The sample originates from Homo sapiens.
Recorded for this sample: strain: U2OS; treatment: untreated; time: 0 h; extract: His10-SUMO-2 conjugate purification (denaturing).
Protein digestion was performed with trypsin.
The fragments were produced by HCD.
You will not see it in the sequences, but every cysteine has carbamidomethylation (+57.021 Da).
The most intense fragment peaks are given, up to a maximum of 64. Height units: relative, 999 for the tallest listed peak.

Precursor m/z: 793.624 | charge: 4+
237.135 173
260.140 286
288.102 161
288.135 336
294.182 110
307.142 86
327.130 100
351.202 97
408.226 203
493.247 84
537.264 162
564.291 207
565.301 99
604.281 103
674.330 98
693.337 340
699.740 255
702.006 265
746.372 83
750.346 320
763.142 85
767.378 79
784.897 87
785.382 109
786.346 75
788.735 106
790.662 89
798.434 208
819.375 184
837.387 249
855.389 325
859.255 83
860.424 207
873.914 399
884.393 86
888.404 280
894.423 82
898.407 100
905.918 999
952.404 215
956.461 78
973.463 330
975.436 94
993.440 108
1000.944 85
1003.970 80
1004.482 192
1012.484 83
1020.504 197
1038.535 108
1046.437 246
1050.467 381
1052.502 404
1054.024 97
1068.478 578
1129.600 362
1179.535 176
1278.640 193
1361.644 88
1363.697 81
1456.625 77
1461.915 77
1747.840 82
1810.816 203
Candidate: VHGAQAEGSSSGPPVPGSLNYNIM[+15.9949]MHEGFGK [toss-up]; alternatively VHGAQAEGSSSGPPVPGSLNYNIMM[+15.9949]HEGFGK [toss-up]
Positional isomers that this scan does not fully resolve.
Source protein: Zinc finger protein 462 (ZNF462, Q96JM2)
Fragment annotation under the best match:
* 905.918 = y16++
* 1068.478 = b12
* 1052.502 = y19++
* 873.914 = y16-CH4SO++
* 1050.467 = b12-H2O
* 693.337 = b7
* 750.346 = b8
* 888.404 = y8-CH4SO
* 702.006 = y19+++
* 837.387 = b9
* 952.404 = y8
* 564.291 = b6
* 1810.816 = y16
* 408.226 = y4
* 1020.504 = y19-CH4SO++
* 819.375 = b9-H2O
* 1179.535 = y10
* 237.135 = b2
* 537.264 = y5
* 294.182 = int(PPV)
* 993.440 = b11-H2O
* 604.281 = y16+++
* 674.330 = y6
* 351.202 = y3
* 1361.644 = b15
* 493.247 = b5
* 1003.970 = y18++
* 1456.625 = y12